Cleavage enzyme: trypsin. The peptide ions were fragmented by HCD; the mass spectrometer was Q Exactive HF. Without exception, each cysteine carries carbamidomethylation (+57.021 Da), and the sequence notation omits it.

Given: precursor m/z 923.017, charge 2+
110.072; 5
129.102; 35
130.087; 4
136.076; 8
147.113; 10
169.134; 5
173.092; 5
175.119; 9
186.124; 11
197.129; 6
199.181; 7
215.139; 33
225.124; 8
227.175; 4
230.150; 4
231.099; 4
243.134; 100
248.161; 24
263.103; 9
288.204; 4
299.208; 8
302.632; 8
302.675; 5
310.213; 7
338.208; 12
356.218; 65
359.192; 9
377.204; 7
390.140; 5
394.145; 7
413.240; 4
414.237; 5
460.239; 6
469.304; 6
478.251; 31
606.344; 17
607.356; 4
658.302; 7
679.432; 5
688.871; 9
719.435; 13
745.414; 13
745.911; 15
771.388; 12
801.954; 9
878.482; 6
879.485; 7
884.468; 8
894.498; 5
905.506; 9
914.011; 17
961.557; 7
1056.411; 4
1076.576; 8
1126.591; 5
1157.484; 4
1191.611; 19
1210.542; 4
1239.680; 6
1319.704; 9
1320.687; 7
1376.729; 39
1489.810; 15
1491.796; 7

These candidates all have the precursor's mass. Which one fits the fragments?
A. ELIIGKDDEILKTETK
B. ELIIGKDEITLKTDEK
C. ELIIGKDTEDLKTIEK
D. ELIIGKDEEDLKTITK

ELIIGKDDEILKTETK, labeled A. Per candidate, the matched b and y ions number 21 for A, 12 for B, 12 for C and 13 for D.

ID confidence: near certain
Ions assigned:
147.113 → y1
248.161 → y2
377.204 → y3
478.251 → y4
606.344 → y5
719.435 → y6
961.557 → y8
1076.576 → y9
1191.611 → y10
1319.704 → y11
1376.729 → y12
688.871 → y12 2+
1489.810 → y13
745.414 → y13 2+
801.954 → y14 2+
243.134 → b2
356.218 → b3
469.304 → b4
884.468 → b8
1126.591 → b10
1239.680 → b11
129.102 → y1-H2O
130.087 → y1-NH3
230.150 → y2-H2O
359.192 → y3-H2O
460.239 → y4-H2O
225.124 → b2-H2O
338.208 → b3-H2O
215.139 → a2
914.011 → precursor-H2O 2+
186.124 → internal GK
199.181 → internal LI-CO
227.175 → internal LI
231.099 → internal TE
299.208 → internal IGK
414.237 → internal IGKD
745.911 → y13 2+ 13C